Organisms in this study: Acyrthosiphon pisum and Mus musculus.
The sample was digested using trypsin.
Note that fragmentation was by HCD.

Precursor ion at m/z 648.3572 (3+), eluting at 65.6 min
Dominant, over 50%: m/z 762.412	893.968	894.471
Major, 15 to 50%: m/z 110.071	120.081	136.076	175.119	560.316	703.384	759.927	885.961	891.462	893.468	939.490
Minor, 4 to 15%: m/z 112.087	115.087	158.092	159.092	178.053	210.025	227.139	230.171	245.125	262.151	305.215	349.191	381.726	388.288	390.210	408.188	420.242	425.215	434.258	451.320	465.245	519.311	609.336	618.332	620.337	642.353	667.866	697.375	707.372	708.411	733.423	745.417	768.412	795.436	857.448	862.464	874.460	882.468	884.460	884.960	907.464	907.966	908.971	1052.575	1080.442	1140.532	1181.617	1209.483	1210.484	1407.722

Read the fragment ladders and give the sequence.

In neutral form, the 3+ precursor at m/z 648.3572 has a mass of 1942.050 Da.

y series, read from the C-terminus, starting from water plus a proton (19.018):
y1 175.119: +156.101 = R
y2 262.151: +87.032 = S
y3 425.215: +163.064 = Y
y5 609.336: +184.121 = maybe A + L/I; order not shown
y6 708.411: +99.075 = V
y7 795.436: +87.025 = S
y8 882.468: +87.032 = S
y9 939.490: +57.022 = G
y10 1052.575: +113.085 = L/I
y11 1181.617: +129.042 = E
From the final y ion to the full peptide (MH+): 761.44 = a gap of unknown composition

In the b series, reading runs from the N-terminus and begins at a proton (1.007):
b1 420.242: +419.235 = D with the terminal +304.21
b2 519.311: +99.069 = V

Given the precursor mass, the b ion at 519.311 and the y ion at 1181.617 break bonds that are 243.14 apart: maybe R + S; order not shown

Combined: [TMTpro]-DV{243.14}ELGSSV{184.121}YSR. These steps give only the mass of each gap. Leu and Ile weigh the same, so both are written L.

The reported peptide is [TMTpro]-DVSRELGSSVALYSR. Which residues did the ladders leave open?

- SR: calculated 243.133, observed 243.14
- AL: calculated 184.121, observed 184.121
Calculated mass 1942.044 Da; observed 1942.050 Da.

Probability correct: 0.99
Fragment matches: y1 175.119 | y2 262.151 | y3 425.215 | y5 609.336 | y6 708.411 | y7 795.436 | y8 882.468 | y9 939.490 | y10 1052.575 | y11 1181.617 | y14²⁺ 762.412 | b1 420.242 | b2 519.311 | b4²⁺ 381.726 | b9²⁺ 618.332 | b10²⁺ 667.866 | b11²⁺ 703.384 | b12²⁺ 759.927 | y1-NH3 158.092 | y2-NH3 245.125 | y3-NH3 408.188 | y13-NH3 1407.722 | b4-NH3 745.417 | b5-NH3 874.460 | precursor-H2O³⁺ 642.353 | R-NH3 immonium 112.087 | Y immonium 136.076 | tag ion 305.215